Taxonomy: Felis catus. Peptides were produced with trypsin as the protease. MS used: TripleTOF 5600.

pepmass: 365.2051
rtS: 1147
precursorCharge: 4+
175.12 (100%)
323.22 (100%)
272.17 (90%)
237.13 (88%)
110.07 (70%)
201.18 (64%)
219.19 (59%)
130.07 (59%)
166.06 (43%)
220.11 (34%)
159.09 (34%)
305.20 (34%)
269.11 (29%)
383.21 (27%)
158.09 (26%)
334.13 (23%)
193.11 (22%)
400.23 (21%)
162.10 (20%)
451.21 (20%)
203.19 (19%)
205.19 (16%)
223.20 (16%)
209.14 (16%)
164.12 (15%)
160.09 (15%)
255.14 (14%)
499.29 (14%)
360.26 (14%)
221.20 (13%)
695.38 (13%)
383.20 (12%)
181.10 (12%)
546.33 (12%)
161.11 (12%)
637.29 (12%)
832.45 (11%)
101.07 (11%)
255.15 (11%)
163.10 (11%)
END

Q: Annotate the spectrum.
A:
110.07 imm. H
158.09 y1-NH3
159.09 imm. W
175.12 y1
272.17 y2
383.21 y3-NH3
400.23 y3
499.29 y4

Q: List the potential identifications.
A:
- [+304.2054]-VHMTWVQPR, near certain, 98%

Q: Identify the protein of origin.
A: 26S proteasome non-ATPase regulatory subunit 13 (PSMD13, A0ABI7W4U7), residues 331 to 339.

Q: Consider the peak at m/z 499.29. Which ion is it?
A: The ion at m/z 499.29 is y4, corresponding to the last 4 residues (VQPR), charge 1+.

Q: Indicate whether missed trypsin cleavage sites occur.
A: Zero missed sites.